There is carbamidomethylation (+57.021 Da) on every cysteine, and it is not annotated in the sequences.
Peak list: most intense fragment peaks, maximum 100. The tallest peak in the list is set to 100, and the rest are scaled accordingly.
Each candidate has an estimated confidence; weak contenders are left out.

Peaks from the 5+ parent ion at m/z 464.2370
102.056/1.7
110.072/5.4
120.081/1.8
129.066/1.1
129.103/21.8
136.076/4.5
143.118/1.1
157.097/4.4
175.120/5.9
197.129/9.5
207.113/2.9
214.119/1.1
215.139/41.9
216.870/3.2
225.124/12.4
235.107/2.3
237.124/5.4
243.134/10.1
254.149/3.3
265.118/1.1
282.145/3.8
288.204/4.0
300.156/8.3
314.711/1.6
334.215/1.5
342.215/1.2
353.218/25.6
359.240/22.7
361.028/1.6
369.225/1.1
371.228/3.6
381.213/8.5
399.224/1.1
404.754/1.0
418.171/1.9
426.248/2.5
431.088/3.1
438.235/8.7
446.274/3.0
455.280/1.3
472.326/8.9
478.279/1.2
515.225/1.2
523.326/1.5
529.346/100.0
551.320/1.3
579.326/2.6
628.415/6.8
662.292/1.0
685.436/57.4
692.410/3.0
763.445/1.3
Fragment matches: 175.120 (y(1)), 369.225 (y(3)), 426.248 (y(4)), 102.056 (immonium E), 110.072 (immonium H), 120.081 (immonium F)
Proposed peptides:
  CEDRPVVFTHLLTADHGPPR [toss-up]
Apparently also in the isolation window: ELGVGIALR, 2+, precursor 464.29. Ions: 243.134 (b(2)), 288.204 (y(2)), 300.156 (b(3)), 359.240 (y(3)), 399.224 (b(4)), 472.326 (y(4)), 529.346 (y(5)), 628.415 (y(6)), 685.436 (y(7))

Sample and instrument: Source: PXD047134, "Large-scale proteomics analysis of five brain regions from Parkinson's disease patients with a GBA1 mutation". Sample origin: Homo sapiens. Sample conditions: material: brain tissue; clinical group: idiopathic Parkinson's disease. Digestion was done with trypsin. The mass spectrometer used was Q Exactive HF, with HCD as the fragmentation method.